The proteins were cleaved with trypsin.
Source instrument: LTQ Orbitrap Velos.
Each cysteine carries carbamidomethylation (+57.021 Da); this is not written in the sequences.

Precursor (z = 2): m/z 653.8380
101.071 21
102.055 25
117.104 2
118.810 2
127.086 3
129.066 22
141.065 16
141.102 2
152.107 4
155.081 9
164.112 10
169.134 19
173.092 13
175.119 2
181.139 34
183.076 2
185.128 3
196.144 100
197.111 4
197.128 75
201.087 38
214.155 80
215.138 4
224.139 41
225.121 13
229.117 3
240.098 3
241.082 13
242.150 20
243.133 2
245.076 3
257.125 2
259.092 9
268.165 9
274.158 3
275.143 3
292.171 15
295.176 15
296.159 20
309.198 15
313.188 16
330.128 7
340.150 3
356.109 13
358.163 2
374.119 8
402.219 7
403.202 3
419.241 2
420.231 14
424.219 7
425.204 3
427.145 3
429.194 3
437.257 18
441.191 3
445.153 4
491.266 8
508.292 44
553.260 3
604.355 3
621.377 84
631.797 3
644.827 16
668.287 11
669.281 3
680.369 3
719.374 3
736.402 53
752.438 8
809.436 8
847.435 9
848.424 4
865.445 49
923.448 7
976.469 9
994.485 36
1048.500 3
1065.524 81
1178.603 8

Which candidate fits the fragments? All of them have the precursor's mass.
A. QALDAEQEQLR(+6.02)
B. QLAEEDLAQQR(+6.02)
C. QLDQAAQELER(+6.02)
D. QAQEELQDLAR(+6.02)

Result: B, QLAEEDLAQQR(+6.02). The b and y ions that match come to 4 for A, 12 for B, 5 for C and 2 for D.

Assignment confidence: secure
Matched peaks:
ion	m/z
y5+	621.377
y9+	1065.524
a2+	214.155
y6+	736.402
y7+	865.445
y4+	508.292
b2-H2O+	224.139
internal AE	201.087
y8+	994.485
y1+	181.139
Imm-E	102.055
a1+	101.071
b3-NH3+	296.159
b2+	242.150
y3+	437.257
b3+	313.188
parent-H2O++	644.827
b3-H2O+	295.176
y2-NH3+	292.171
y2+	309.198
y3-NH3+	420.231
internal AE-CO	173.092
b2-NH3+	225.121
internal EE-H2O	241.082
internal EED-H2O	356.109
b6-H2O+	668.287
y1-NH3+	164.112
y8-H2O+	976.469
y7-H2O+	847.435
internal EE	259.092
y4-NH3+	491.266
y10+	1178.603
internal EED	374.119
internal AEE	330.128
b4-H2O+	424.219
internal AEED	445.153
y7-NH3+	848.424
b4-NH3+	425.204
internal LA	185.128
y5-NH3+	604.355
internal DL	229.117
y6-NH3+	719.374
internal EDLA	429.194
b6-NH3+	669.281
internal EDL-H2O	340.150
b5-H2O+	553.260
internal ED	245.076
y9-NH3+	1048.500
internal AE-H2O	183.076
internal QQ	257.125
internal EDL	358.163